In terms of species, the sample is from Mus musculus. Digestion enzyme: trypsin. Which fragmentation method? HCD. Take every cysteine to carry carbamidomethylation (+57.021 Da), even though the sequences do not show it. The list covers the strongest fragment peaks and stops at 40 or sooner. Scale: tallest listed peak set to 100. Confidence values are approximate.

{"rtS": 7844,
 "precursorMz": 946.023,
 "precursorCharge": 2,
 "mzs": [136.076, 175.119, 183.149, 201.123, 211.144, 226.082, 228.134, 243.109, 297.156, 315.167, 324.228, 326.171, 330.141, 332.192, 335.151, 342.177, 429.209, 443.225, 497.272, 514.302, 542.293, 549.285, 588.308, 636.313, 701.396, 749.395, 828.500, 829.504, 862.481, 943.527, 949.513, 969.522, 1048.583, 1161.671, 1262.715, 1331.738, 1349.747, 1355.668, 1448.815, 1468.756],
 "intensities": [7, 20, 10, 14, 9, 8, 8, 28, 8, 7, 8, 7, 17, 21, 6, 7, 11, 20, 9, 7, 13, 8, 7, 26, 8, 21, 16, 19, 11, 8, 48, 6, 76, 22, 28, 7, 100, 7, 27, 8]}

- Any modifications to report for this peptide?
  No, none to report.

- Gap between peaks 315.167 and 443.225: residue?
  They sit 128.058 apart, and that matches glutamine (Q) (residue mass 128.059).

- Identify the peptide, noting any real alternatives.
  LSNQVSTIVSLLSTLCR
Conf.: secure
Could also be: n/a

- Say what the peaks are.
  175.119 is y1; 201.123 is b2; 228.134 is int. QV; 243.109 is int. NQ; 297.156 is b3-18; 315.167 is b3; 330.141 is int. SNQ; 335.151 is y2; 342.177 is int. NQV; 429.209 is int. SNQV; 443.225 is b4; 514.302 is a5; 542.293 is b5; 549.285 is y4; 636.313 is y5; 749.395 is y6; 862.481 is y7; 949.513 is y8; 1048.583 is y9; 1161.671 is y10; 1262.715 is y11; 1331.738 is y12-18; 1349.747 is y12; 1448.815 is y13